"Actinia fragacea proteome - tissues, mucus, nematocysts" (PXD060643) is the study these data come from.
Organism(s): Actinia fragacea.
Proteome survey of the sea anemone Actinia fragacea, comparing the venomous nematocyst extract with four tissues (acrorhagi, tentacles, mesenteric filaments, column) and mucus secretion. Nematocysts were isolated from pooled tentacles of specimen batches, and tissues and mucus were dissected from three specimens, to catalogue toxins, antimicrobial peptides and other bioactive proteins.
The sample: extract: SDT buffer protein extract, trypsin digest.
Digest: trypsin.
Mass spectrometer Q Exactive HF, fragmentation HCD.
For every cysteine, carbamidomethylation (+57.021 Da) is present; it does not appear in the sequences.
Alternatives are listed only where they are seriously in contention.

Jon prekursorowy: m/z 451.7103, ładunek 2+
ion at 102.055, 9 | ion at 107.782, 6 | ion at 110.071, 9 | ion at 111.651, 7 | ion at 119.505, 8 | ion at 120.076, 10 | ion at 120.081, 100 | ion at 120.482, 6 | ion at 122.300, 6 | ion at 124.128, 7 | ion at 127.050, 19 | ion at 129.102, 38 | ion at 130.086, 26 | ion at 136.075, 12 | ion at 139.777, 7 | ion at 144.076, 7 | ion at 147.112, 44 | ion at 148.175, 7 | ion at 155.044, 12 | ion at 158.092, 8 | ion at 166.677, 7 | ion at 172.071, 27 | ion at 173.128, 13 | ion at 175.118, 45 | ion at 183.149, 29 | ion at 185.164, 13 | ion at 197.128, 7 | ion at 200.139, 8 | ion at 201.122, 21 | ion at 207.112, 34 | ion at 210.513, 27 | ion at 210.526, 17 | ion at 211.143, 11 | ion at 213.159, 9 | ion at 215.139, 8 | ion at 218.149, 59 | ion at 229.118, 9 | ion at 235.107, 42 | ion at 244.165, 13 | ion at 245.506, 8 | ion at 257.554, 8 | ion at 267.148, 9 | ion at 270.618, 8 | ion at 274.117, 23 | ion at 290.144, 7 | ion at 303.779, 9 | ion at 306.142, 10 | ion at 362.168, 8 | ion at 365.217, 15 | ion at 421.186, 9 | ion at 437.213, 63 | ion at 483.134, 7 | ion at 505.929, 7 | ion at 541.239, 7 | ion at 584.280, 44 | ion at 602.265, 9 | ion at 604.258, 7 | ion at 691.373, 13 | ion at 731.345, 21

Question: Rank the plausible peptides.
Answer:
* GNFFFDR [98%]

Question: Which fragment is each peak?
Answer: {"immonium F": 120.081, "a2": 144.076, "b2-NH3": 155.044, "y1-NH3": 158.092, "b2": 172.071, "y1": 175.118, "y2": 290.144, "y3": 437.213, "y4": 584.280, "y5": 731.345}

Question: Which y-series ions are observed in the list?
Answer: y1, y2, y3, y4 and y5.

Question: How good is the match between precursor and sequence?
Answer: Using the theoretical m/z of 451.7114, one obtains an error of -2.4 ppm.